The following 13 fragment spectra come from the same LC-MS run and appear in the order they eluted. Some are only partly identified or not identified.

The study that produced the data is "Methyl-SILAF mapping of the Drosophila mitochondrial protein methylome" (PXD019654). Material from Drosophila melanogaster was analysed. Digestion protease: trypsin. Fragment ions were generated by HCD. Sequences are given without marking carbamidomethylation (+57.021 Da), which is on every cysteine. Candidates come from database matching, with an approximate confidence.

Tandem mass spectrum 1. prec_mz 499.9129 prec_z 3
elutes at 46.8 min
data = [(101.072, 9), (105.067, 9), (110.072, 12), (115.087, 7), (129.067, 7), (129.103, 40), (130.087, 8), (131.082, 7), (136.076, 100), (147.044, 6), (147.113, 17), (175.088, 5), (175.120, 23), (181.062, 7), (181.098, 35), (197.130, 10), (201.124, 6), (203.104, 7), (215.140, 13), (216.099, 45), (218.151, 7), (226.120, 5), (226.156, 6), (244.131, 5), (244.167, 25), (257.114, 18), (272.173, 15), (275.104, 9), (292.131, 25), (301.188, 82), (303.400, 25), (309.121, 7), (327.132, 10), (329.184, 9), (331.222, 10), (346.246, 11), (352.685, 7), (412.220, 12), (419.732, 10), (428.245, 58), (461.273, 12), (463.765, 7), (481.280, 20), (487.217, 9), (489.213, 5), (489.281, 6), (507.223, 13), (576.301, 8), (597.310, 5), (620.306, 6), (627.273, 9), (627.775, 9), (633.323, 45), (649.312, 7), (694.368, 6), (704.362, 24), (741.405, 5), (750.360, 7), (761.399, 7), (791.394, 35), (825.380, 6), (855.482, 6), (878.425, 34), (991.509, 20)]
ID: YQSQLSSAGDDKAK
Probability correct: 0.99
Interpreted peaks: 136.076 -> imm(Y), 633.323 -> y6, 216.099 -> int SAG, 129.103 -> y1-18, 791.394 -> y8, 878.425 -> y9, 292.131 -> b2, 704.362 -> y7, 991.509 -> y10, 147.113 -> y1, 507.223 -> b4, 461.273 -> y4, 346.246 -> y3, 329.184 -> int SQL, 101.072 -> imm(Q), 275.104 -> b2-17, 576.301 -> y5, 130.087 -> y1-17, 352.685 -> y7^2, 218.151 -> y2, 201.124 -> y2-17, 620.306 -> b5, 489.213 -> b4-18

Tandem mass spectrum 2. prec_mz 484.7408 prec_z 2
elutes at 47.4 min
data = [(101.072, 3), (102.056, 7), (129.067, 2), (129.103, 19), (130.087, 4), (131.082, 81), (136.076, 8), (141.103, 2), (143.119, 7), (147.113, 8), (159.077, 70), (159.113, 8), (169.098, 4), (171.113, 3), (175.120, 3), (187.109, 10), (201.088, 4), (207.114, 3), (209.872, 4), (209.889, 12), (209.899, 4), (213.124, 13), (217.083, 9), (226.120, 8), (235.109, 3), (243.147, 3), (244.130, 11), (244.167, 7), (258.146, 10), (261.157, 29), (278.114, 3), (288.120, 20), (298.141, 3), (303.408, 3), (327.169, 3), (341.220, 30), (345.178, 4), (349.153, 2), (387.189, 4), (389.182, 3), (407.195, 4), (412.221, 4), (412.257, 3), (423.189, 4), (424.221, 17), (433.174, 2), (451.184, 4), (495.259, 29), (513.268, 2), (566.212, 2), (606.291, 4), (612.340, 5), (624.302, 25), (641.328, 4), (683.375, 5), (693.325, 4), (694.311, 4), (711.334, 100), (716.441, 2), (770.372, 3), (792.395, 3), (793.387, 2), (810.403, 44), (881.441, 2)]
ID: SAVSEAYNK
Probability correct: 0.99
Interpreted peaks: 711.334 -> y6, 131.082 -> a2, 159.077 -> b2, 810.403 -> y7, 261.157 -> y2, 495.259 -> y4, 624.302 -> y5, 288.120 -> int SEA, 129.103 -> y1-18, 424.221 -> y3, 244.130 -> y2-17, 258.146 -> b3, 187.109 -> int VS, 217.083 -> int SE, 147.113 -> y1, 136.076 -> imm(Y), 159.113 -> int VS-28, 102.056 -> imm(E), 143.119 -> int AV-28, 387.189 -> int AVSE, 169.098 -> int VS-18, 201.088 -> int EA, 451.184 -> int SEAY, 693.325 -> y6-18, 606.291 -> y5-18, 130.087 -> y1-17, 407.195 -> y3-17, 694.311 -> y6-17, 345.178 -> b4, 792.395 -> y7-18, 171.113 -> int AV, 327.169 -> b4-18, 278.114 -> int YN, 235.109 -> int AY, 243.147 -> y2-18, 207.114 -> int AY-28, 349.153 -> int AYN, 881.441 -> y8

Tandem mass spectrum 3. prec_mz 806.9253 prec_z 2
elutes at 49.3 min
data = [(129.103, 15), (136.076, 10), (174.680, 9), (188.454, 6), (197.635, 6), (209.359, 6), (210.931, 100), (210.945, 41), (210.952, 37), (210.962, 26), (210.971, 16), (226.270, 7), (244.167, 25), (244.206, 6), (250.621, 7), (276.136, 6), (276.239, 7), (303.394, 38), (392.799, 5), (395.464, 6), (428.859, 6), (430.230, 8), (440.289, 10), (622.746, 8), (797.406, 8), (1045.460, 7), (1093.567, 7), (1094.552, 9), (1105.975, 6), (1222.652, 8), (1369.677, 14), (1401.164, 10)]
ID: DLYKGDDHTKPVPK
Probability correct: 0.90
Interpreted peaks: 244.167 -> y2, 129.103 -> y1-18, 1369.677 -> b12, 440.289 -> y4, 136.076 -> imm(Y), 1093.567 -> y10, 1045.460 -> b9

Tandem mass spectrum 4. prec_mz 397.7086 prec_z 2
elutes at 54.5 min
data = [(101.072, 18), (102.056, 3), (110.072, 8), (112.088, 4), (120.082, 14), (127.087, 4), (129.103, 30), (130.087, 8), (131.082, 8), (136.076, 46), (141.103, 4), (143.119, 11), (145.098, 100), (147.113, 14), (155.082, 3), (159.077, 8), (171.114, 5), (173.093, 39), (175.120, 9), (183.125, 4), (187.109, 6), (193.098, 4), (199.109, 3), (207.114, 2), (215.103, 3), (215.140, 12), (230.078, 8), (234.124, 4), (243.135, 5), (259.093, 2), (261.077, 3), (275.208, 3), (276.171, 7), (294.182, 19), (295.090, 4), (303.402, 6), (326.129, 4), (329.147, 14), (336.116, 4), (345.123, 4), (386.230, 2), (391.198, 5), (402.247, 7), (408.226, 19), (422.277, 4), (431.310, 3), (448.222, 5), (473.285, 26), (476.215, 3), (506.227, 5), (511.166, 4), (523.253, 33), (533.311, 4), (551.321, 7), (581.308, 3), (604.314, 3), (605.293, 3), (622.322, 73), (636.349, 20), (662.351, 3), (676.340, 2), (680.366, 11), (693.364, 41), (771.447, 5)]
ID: TAVDNFK
Probability correct: 0.99
Interpreted peaks: 145.098 -> a2, 622.322 -> y5, 693.364 -> y6, 173.093 -> b2, 523.253 -> y4, 129.103 -> y1-18, 294.182 -> y2, 408.226 -> y3, 120.082 -> imm(F), 329.147 -> int VDN, 147.113 -> y1, 143.119 -> int AV-28, 130.087 -> y1-17, 230.078 -> int DN, 276.171 -> y2-18, 187.109 -> int VD-28, 391.198 -> y3-17, 506.227 -> y4-17, 171.114 -> int AV, 476.215 -> int VDNF, 215.103 -> int VD, 605.293 -> y5-17, 604.314 -> y5-18, 155.082 -> b2-18

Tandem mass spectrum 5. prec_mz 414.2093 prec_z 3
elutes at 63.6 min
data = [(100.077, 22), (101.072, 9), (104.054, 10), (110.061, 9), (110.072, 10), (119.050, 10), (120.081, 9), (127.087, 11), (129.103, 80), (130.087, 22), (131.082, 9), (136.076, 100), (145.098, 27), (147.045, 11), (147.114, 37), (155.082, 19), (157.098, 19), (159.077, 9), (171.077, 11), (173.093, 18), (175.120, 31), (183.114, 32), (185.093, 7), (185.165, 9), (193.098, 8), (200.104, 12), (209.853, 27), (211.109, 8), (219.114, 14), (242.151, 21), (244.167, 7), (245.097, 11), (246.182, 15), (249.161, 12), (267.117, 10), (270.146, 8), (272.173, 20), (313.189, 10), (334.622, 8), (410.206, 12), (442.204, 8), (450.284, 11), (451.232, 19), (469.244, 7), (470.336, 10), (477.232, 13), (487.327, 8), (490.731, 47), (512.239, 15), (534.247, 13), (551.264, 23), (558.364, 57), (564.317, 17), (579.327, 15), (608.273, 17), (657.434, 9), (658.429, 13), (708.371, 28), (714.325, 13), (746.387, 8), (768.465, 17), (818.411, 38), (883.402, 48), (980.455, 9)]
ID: YMKPLMDQSK
Probability correct: 0.90
Interpreted peaks: 136.076 -> imm(Y), 129.103 -> y1-18, 818.411 -> y7, 147.114 -> y1, 130.087 -> y1-17, 173.093 -> y3-17^2, 608.273 -> y5, 477.232 -> y4, 104.054 -> imm(M), 267.117 -> a2, 101.072 -> imm(Q), 746.387 -> b6-18

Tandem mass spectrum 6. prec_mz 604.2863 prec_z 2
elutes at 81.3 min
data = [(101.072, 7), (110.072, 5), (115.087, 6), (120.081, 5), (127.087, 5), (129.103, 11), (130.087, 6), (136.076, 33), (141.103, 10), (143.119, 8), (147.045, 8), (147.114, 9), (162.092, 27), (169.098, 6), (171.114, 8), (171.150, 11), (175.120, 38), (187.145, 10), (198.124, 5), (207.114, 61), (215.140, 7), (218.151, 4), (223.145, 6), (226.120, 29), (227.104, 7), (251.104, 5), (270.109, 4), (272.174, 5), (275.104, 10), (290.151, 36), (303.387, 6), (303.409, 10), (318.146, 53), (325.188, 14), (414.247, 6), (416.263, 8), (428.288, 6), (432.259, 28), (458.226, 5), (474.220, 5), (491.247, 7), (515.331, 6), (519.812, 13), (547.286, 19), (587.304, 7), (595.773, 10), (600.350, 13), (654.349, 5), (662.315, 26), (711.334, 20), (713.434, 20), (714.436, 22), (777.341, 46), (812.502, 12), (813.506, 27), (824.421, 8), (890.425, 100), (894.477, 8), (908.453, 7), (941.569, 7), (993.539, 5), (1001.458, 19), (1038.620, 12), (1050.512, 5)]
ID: DSPDDYVAIGR
Probability correct: 0.90
Interpreted peaks: 890.425 -> y8-18, 175.120 -> y1, 136.076 -> imm(Y), 595.773 -> p-17^2, 416.263 -> y4, 908.453 -> y8, 515.331 -> y5

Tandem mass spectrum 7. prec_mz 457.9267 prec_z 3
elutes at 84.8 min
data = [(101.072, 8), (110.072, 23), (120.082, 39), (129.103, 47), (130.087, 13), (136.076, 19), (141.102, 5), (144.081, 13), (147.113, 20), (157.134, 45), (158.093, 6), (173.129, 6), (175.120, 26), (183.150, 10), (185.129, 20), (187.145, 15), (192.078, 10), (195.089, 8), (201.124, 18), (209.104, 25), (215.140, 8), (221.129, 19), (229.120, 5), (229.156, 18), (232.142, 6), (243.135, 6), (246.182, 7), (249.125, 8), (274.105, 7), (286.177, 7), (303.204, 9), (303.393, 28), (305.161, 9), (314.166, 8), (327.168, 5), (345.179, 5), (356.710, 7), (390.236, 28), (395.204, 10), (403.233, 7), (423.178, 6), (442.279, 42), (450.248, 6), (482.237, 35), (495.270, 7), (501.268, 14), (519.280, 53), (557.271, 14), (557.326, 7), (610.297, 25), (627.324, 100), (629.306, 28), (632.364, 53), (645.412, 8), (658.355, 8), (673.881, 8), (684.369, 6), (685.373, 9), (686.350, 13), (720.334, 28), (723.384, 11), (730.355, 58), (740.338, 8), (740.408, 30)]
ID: QRINDLIESGVK
Probability correct: 0.99
Interpreted peaks: 627.324 -> b5, 632.364 -> y6, 519.280 -> y5, 129.103 -> y1-18, 740.408 -> b6, 390.236 -> y4, 610.297 -> b5-17, 147.113 -> y1, 229.156 -> y2-17, 501.268 -> y5-18, 130.087 -> y1-17, 723.384 -> b6-17, 303.204 -> y3, 305.161 -> b5-18^2, 101.072 -> a1, 314.166 -> b5^2, 246.182 -> y2, 274.105 -> int ESG, 286.177 -> y3-17, 495.270 -> b4-17

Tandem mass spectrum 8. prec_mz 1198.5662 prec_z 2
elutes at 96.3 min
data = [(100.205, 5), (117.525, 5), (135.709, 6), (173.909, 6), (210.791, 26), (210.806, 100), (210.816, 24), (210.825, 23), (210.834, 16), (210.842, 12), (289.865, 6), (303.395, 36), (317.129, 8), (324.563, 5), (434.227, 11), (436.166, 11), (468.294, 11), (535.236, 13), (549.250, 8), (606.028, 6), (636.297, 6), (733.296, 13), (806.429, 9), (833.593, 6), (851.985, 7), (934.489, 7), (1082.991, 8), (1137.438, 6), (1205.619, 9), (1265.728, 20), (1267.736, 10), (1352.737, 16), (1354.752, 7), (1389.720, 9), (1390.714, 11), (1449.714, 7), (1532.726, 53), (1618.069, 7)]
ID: VGCFALSEPGNGSDAGAASTIATDK
Probability correct: 0.90
Interpreted peaks: 1532.726 -> y17, 535.236 -> b5, 434.227 -> y4, 806.429 -> y8, 317.129 -> b3, 934.489 -> y10

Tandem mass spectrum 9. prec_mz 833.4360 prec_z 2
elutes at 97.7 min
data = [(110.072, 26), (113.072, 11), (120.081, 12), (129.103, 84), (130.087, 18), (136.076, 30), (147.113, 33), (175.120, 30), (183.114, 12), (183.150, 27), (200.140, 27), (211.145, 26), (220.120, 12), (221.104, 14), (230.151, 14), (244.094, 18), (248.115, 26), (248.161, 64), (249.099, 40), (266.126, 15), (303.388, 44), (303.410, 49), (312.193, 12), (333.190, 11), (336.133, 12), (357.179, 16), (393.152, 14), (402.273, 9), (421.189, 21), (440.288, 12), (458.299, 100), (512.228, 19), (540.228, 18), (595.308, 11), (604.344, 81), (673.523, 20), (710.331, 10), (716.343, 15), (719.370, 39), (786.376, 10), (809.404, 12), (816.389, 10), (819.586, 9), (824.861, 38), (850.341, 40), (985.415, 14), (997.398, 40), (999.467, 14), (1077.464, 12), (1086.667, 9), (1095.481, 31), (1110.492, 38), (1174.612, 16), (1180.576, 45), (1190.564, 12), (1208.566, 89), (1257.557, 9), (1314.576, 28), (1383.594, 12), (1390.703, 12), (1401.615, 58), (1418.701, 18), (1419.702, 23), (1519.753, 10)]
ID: LRGMEEYESLPLTK
Probability correct: 0.90
Interpreted peaks: 458.299 -> y4, 1208.566 -> b10, 129.103 -> y1-18, 248.161 -> y2, 1180.576 -> a10, 147.113 -> y1, 1095.481 -> b9, 136.076 -> imm(Y), 1419.702 -> b12+i, 130.087 -> y1-17, 1418.701 -> b12, 716.343 -> b6, 230.151 -> y2-18, 312.193 -> int PLT, 1077.464 -> b9-18, 440.288 -> y4-18, 1190.564 -> b10-18, 1390.703 -> a12, 1519.753 -> b13

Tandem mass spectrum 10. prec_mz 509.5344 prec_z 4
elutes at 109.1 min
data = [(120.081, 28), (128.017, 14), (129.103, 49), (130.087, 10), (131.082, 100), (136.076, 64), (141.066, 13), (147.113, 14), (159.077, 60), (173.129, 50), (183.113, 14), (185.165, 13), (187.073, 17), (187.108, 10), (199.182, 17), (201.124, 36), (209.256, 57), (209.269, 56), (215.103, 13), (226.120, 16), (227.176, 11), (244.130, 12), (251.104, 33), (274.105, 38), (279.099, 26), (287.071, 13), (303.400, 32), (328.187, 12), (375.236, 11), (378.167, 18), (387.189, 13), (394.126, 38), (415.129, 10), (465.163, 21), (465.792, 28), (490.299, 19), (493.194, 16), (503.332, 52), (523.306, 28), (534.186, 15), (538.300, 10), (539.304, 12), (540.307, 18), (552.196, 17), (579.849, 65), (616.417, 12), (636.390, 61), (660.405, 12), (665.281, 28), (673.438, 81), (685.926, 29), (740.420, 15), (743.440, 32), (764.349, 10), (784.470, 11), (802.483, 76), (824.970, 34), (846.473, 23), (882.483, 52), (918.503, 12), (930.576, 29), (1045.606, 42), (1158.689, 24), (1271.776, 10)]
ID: no confident match

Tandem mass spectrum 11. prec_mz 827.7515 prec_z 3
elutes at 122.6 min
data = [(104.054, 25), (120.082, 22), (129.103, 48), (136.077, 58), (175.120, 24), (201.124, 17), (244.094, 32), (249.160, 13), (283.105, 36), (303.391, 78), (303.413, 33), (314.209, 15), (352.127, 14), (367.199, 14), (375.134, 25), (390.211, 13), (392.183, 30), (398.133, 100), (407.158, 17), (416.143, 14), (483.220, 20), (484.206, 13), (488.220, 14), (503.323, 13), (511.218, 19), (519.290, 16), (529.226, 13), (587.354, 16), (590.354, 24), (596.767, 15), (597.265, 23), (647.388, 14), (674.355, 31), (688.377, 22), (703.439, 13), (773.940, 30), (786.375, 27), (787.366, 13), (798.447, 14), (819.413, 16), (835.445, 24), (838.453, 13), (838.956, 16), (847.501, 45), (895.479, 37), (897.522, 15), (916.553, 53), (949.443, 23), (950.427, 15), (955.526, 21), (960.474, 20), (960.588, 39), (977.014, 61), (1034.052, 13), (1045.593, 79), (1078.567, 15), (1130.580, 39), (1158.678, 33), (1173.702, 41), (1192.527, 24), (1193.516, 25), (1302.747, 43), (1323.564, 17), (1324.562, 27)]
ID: TREGNDLYNEMIEGGVISLKDK
Probability correct: 0.90
Interpreted peaks: 1045.593 -> y10, 136.077 -> imm(Y), 916.553 -> y9, 129.103 -> y1-18, 1158.678 -> y11, 244.094 -> int EGG, 392.183 -> int DLY, 1324.562 -> b11+i, 786.375 -> b7, 104.054 -> imm(M), 375.134 -> int NEM, 590.354 -> y5, 1192.527 -> b10, 949.443 -> b8, 597.265 -> b10^2+i, 1323.564 -> b11, 407.158 -> int YNE, 596.767 -> b10^2, 314.209 -> int ISL, 488.220 -> int NEMI, 416.143 -> int EGND, 503.323 -> y4, 703.439 -> y6

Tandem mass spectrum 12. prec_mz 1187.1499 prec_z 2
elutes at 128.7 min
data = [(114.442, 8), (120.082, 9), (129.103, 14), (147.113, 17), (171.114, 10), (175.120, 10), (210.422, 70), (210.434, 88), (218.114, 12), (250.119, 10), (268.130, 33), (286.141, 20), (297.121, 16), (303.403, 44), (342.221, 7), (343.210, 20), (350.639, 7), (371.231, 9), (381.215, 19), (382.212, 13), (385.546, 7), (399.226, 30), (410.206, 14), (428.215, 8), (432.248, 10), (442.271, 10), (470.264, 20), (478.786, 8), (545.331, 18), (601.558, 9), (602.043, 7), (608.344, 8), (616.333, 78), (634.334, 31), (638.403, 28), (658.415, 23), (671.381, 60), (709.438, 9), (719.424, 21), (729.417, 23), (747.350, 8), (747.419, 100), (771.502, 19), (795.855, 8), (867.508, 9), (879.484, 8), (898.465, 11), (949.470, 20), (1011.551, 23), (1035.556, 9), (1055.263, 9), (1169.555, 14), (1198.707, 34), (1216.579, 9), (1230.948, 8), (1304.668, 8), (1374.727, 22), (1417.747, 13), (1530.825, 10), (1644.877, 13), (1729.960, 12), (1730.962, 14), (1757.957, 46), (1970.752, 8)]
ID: SRGVAYLPSGQSTLLNLPSTIAQ
Probability correct: 0.90
Interpreted peaks: 747.419 -> b7, 616.333 -> y6, 1757.957 -> b17, 268.130 -> int PST-18, 634.334 -> b6, 399.226 -> int LPST, 729.417 -> y7, 719.424 -> a7, 286.141 -> int PST, 470.264 -> int PSTIA, 1730.962 -> a17+i, 1644.877 -> b16, 1417.747 -> b14, 1729.960 -> a17, 218.114 -> y2, 1530.825 -> b15, 432.248 -> y4, 442.271 -> int TLLN, 879.484 -> b17^2, 1304.668 -> b13

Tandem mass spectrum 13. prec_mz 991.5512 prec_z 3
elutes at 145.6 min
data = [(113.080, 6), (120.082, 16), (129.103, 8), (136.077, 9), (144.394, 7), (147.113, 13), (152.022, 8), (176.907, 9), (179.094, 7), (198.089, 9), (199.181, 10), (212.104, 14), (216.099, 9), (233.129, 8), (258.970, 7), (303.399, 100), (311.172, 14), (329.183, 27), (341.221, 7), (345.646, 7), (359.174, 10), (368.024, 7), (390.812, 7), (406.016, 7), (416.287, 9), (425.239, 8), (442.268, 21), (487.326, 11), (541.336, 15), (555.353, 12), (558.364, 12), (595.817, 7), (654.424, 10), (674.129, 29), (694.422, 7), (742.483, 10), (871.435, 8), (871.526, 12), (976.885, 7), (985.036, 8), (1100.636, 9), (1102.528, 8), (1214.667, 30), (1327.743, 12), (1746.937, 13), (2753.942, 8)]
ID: NTILLVGSAPNFPYGTIDDIEAIAALGVK
Probability correct: 0.90
Interpreted peaks: 1214.667 -> y12, 329.183 -> b3, 442.268 -> b4, 120.082 -> imm(F), 541.336 -> y6-17, 212.104 -> int PN, 311.172 -> b3-18, 147.113 -> y1, 871.526 -> y9, 558.364 -> y6, 555.353 -> b5, 1327.743 -> y13, 487.326 -> y5, 359.174 -> int PNF, 654.424 -> b6, 742.483 -> y8, 416.287 -> y4, 136.077 -> imm(Y), 198.089 -> b2-18, 216.099 -> b2, 129.103 -> y1-18, 425.239 -> b4-17, 341.221 -> int ALGV, 694.422 -> b7-17